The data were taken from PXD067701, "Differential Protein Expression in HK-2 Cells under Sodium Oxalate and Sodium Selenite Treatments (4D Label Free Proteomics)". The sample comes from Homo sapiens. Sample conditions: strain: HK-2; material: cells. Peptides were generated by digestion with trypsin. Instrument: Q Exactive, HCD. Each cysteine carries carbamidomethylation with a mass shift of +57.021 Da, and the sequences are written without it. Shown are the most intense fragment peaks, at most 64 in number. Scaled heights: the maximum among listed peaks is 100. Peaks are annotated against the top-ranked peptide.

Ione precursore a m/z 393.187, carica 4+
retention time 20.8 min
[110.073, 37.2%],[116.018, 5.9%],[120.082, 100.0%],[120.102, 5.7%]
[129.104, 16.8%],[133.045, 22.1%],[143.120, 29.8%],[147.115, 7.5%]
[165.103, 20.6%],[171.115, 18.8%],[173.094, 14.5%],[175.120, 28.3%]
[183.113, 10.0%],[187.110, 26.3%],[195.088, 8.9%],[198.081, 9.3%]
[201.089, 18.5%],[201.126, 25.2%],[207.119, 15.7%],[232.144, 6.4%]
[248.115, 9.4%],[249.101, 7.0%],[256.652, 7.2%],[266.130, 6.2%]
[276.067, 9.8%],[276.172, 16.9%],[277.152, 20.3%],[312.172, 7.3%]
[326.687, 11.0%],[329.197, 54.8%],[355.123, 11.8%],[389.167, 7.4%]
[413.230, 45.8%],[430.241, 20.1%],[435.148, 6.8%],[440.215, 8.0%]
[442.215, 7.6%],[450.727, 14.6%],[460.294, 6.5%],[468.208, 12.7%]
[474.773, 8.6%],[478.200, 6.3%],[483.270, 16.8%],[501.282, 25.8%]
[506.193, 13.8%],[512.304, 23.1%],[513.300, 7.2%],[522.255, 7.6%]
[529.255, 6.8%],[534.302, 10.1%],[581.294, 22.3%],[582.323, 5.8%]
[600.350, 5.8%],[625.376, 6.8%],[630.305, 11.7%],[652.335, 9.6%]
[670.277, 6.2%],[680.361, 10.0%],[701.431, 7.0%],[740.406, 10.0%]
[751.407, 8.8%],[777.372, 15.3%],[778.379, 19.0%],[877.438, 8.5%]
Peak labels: 175.120 (y1 +R); 276.172 (y2 +T); 413.230 (y3 +H); 207.119 (y3++); 512.304 (y4 +V); 256.652 (y4++); 625.376 (y5 +L); 740.406 (y6 +D); 450.727 (y7++ +C); 198.081 (b3++ +CPH); 670.277 (b6 +GAF); 442.215 (y7-NH3++); 133.045 (a1); 110.073 (H immonium); 120.082 (F immonium)
Rank 1: CPHGAFCDLVHTR, probability 0.99
Monoisotopic mass: 1568.6977 Da | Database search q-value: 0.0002 | Source protein: Progranulin (GRN, P28799) | Position in protein: 165-177 | Organism: Homo sapiens | Precursor neutral mass: 1568.719 Da | Cleavage: one end was not made by the enzyme | Order not shown by the fragments: C1-H3, G4-F6